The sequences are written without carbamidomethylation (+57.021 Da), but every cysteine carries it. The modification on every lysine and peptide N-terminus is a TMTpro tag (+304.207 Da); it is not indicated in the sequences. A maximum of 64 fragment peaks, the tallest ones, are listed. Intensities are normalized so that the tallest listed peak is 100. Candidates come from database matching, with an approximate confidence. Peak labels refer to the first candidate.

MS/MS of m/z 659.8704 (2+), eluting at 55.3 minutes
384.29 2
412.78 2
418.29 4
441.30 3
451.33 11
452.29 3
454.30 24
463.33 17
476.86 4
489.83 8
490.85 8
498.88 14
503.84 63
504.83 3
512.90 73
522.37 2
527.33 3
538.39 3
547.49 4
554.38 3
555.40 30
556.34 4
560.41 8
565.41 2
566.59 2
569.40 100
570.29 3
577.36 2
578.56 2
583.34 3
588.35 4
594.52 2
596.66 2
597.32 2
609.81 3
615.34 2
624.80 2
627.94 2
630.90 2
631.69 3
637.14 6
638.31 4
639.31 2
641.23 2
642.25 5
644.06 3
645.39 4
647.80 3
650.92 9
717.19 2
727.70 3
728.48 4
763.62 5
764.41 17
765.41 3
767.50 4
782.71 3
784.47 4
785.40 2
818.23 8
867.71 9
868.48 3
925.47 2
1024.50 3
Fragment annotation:
  764.41 y_7
  451.33 y_8²⁺ +H
  418.29 b_1 +L
  555.40 b_2 +H
  767.50 b_4 +PD
  925.47 b_6 +GT
  463.33 b_6²⁺
  1024.50 b_7 +V
  512.90 b_7²⁺
  569.40 b_8²⁺ +L
  503.84 b_7-H2O²⁺
  527.33 a_2
  650.92 precursor-H2O²⁺
  556.34 b_2 isotope
  765.41 y_7 isotope
Proposed sequence: LHPDGTVLY
Match confidence: 99%
Next best: none in contention
Calculated monoisotopic mass: 1317.7253 Da
Precursor error: +0.7 ppm
Precursor neutral mass: 1317.726 Da
Termini: one end was not made by the enzyme
Order not shown by the fragments: P3-D4, G5-T6

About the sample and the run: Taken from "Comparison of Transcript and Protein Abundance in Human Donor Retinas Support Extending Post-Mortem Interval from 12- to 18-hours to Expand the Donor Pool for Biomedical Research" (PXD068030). Source species: Homo sapiens. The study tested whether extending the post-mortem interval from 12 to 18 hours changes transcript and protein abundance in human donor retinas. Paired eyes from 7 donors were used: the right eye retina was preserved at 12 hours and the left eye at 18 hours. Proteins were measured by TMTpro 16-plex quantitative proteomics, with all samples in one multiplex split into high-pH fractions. Recorded for this sample: material: retina (macular punch inferior to fovea); mixed in multiplex: post-mortem interval 12 h and 18 h, 7 donors; fraction: high pH fraction 21% acetonitrile. Digest: trypsin. Run on Orbitrap Eclipse, fragmented with CID. Expect fragment mass errors of up to 0.5 m/z.